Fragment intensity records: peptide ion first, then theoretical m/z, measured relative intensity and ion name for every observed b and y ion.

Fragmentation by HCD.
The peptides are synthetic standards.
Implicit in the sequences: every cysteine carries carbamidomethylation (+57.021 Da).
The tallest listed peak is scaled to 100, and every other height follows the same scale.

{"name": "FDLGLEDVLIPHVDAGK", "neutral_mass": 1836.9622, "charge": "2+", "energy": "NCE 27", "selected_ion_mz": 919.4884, "mz_array": [147.113, 204.134, 263.103, 275.171, 376.187, 390.198, 433.208, 489.267, 524.811, 546.292, 582.325, 626.326, 646.846, 675.335, 703.388, 723.378, 731.899, 788.441, 790.362, 836.462, 845.954, 889.430, 949.547, 1002.514, 1048.615, 1115.598, 1163.642, 1212.651, 1292.684, 1349.710, 1405.769, 1448.778, 1462.790, 1563.805, 1575.874, 1634.842, 1691.864], "intensity_array": [1, 2, 5, 5, 3, 9, 8, 4, 1, 7, 1, 4, 1, 5, 2, 100, 5, 9, 6, 21, 1, 10, 21, 13, 7, 7, 13, 1, 15, 1, 2, 2, 4, 1, 1, 1, 1], "ann": ["y1", "y2", "b2", "y3", "b3", "y4", "b4", "y5", "y10(2+)", "b5", "y11(2+)", "y6", "y12(2+)", "b6", "y13(2+)", "y7", "y14(2+)", "y15(2+)", "b7", "y8", "y16(2+)", "b8", "y9", "b9", "y10", "b10", "y11", "b11", "y12", "b12", "y13", "b13", "y14", "b14", "y15", "b15", "b16"]}

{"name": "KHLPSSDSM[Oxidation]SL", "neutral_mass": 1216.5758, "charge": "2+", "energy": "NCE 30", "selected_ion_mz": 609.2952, "mz_array": [110.071, 132.102, 219.134, 266.161, 366.169, 379.245, 426.714, 453.201, 476.298, 500.232, 543.748, 563.330, 650.362, 655.260, 742.292, 765.389, 839.345, 852.421, 952.429, 999.456, 1086.488, 1089.488], "intensity_array": [3, 9, 45, 21, 6, 100, 8, 6, 4, 36, 43, 3, 4, 3, 3, 13, 75, 11, 11, 24, 5, 2], "ann": ["immonium H", "y1", "y2", "b2", "y3", "b3", "b8(2+)", "y4", "b4", "b9(2+)", "b10(2+)", "b5", "b6", "y6", "y7", "b7", "y8", "b8", "y9", "b9", "b10", "y10"]}

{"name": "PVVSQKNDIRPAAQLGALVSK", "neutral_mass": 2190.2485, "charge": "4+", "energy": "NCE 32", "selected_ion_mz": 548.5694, "mz_array": [147.113, 197.128, 234.145, 296.197, 333.213, 383.229, 412.235, 434.730, 446.297, 459.593, 502.279, 517.334, 539.974, 558.981, 560.997, 569.322, 574.356, 632.694, 662.409, 665.716, 687.440, 688.886, 698.739, 719.922, 752.915, 753.425, 776.944, 837.968, 868.452, 873.487], "intensity_array": [40, 78, 62, 21, 22, 11, 6, 8, 19, 9, 45, 14, 6, 9, 7, 12, 100, 33, 43, 87, 34, 61, 32, 21, 81, 76, 40, 10, 9, 25], "ann": ["y1", "b2", "y2", "b3", "y3", "b4", "b11(3+)", "b8(2+)", "y4", "b13(3+)", "b14(3+)", "y5", "b15(3+)", "b16(3+)", "y16(3+)", "b10(2+)", "y6", "y18(3+)", "y13(2+)", "y19(3+)", "y7", "b13(2+)", "y20(3+)", "y14(2+)", "b14(2+)", "b7", "y15(2+)", "b16(2+)", "b8", "b17(2+)"]}